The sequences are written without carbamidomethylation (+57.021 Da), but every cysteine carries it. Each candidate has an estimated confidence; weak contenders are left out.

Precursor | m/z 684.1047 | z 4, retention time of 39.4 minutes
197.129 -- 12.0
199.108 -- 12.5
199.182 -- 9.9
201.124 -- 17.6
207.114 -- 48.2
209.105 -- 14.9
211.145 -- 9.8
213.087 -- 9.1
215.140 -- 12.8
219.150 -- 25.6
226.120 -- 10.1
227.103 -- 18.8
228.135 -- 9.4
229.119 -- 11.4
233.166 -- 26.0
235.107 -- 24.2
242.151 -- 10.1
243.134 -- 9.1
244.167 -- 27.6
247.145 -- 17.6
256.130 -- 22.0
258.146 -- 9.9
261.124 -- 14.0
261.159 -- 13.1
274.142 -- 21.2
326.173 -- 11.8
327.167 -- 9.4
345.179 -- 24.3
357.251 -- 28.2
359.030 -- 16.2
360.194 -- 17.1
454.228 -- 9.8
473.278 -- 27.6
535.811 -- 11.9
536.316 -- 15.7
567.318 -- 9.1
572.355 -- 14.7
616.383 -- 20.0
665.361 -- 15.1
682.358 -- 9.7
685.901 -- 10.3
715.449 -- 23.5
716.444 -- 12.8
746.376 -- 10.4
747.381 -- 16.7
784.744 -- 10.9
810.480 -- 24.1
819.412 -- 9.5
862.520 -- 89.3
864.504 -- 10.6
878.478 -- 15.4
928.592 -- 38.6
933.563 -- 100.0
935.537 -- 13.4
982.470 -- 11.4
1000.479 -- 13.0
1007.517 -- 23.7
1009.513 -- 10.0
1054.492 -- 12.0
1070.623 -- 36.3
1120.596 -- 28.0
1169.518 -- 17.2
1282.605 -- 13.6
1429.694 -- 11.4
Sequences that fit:
* FSFLDQDRPQEQTAHAFVNILTR, probability 0.90
Chemical formula: C122H185N35O37
Mass error: +8.3 ppm
Share of listed intensity explained: 31%
Source protein: Fatty acid synthase (FASN, H0UY83)
Position in protein: 1493-1515
Taxon: Cavia porcellus
Precursor neutral mass: 2732.390 Da
Residues the ladder does not order: F1-S2, L4-A14, N19-R23
Peaks accounted for: a(2) (207.11); b(2) (235.11); y(9)++ (535.81); y(9)++ isotope (536.32); y(5) (616.38); y(6) (715.45); y(20)+++ (784.74); y(7) (862.52); y(8) (933.56); y(9) (1070.62)

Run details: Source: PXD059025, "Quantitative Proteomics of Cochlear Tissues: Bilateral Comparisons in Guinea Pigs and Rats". The study's record names Rattus norvegicus and Cavia porcellus. Protease for the digest: trypsin. Instrument used: Q Exactive. Fragmentation used: HCD.